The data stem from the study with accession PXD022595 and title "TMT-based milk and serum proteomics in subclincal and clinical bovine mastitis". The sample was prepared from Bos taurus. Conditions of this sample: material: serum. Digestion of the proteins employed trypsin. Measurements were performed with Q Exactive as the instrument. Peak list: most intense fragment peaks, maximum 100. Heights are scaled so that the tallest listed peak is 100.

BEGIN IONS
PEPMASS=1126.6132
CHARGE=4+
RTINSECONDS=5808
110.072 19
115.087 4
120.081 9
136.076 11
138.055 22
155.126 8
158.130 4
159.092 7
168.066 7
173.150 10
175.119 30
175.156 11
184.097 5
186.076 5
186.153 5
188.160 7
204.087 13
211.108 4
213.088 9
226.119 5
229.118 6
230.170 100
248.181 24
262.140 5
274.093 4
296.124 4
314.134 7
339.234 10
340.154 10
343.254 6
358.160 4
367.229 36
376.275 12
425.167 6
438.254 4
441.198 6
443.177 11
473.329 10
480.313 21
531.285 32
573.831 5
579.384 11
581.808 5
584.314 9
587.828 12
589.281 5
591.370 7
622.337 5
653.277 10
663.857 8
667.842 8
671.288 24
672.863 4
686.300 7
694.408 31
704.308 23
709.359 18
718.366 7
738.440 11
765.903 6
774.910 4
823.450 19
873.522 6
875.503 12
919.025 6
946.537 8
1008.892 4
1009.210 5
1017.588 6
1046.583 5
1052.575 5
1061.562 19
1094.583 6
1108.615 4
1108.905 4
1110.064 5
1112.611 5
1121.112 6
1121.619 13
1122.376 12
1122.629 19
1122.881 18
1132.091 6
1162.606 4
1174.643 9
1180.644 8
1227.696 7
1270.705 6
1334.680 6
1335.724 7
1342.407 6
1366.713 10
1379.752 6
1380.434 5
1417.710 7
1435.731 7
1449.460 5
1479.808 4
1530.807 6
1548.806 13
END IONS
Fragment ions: [(175.119, "y1"), (1017.588, "y9"), (1180.644, "y10"), (1366.713, "y12"), (1479.808, "y13"), (919.025, "y14++"), (1121.112, "y17++"), (1379.752, "y31+++"), (367.229, "b1"), (480.313, "b2"), (579.384, "b3"), (694.408, "b4"), (823.450, "b5"), (1162.606, "b8"), (581.808, "b8++"), (873.522, "b11++"), (1132.091, "b15++"), (1008.892, "b19+++"), (1046.583, "b20+++"), (1108.615, "b22+++"), (1112.611, "y17-NH3++"), (339.234, "a1"), (441.198, "internal-VDEP"), (110.072, "imm(H)"), (120.081, "imm(F)"), (136.076, "imm(Y)"), (230.170, "tag ion"), (1121.619, "y17++ isotope")]
Assignment: [TMT6plex]-HLVDEPQNLIK[TMT6plex]QNC[Carbamidomethyl]DQFEK[TMT6plex]LGEYGFQNALIVR (0.90)
Modified residues: a TMT 6/10/11-plex tag on the N-terminus, a TMT 6/10/11-plex tag on K11, carbamidomethylation on C14 and a TMT 6/10/11-plex tag on K19
Molecular formula: C193[13C]12H323N50[15N]3O58S
Theoretical neutral mass: 4502.3989 Da
Intensity explained: 39%
Cleavages seen: 14 of 31
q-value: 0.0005
Source protein: Albumin (ALB, P02769)
Taxon: Bos taurus
Measured neutral mass: 4502.424 Da